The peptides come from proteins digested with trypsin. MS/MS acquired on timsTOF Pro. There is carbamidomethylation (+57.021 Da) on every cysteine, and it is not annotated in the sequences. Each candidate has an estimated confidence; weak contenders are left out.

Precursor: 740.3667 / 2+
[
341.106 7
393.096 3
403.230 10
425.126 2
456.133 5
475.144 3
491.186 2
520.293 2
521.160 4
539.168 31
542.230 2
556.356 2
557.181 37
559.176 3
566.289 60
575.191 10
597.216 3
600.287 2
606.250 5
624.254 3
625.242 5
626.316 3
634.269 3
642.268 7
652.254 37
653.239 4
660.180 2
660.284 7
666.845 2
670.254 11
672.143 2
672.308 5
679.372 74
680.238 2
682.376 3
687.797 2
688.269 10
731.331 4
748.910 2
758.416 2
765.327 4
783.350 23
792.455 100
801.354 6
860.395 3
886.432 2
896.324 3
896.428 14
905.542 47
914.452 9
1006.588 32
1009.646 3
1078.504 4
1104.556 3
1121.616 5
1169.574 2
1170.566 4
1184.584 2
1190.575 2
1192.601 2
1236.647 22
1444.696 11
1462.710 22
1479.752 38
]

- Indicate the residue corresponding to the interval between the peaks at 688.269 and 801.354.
  Gap: 113.085 | Match: leucine or isoleucine (L/I) | Residue mass: 113.084

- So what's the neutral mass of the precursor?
  1478.719 Da [(m/z − 1.00728) × 2].

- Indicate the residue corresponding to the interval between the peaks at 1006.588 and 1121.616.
  The gap comes to 115.028. The residue that fits is aspartate (D), residue mass 115.027.

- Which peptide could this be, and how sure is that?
  ENDDTILLYIDR
Estimated confidence: 99%

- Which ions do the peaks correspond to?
  341.106 = b3-H2O; 403.230 = y3; 456.133 = b4-H2O; 557.181 = b5-H2O; 566.289 = y4; 575.191 = b5; 660.284 = a6; 666.845 = y11-H2O++; 670.254 = b6-H2O; 679.372 = y5; 688.269 = b6; 783.350 = b7-H2O; 792.455 = y6; 801.354 = b7; 896.428 = b8-H2O; 905.542 = y7; 914.452 = b8; 1006.588 = y8; 1121.616 = y9; 1190.575 = b10; 1236.647 = y10

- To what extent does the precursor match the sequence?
  The m/z should be 740.3699 in theory, so the error is -4.3 ppm.

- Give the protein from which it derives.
  3-isopropylmalate dehydratase (PDIGIT_LOCUS10583, A0A9W4UJR9), residues 25 to 36.

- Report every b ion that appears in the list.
  b5, b6, b7, b8 and b10.

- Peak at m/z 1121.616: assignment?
  At m/z 1121.616 the ion is y9, which denotes the last 9 residues (DTILLYIDR), charge 1+.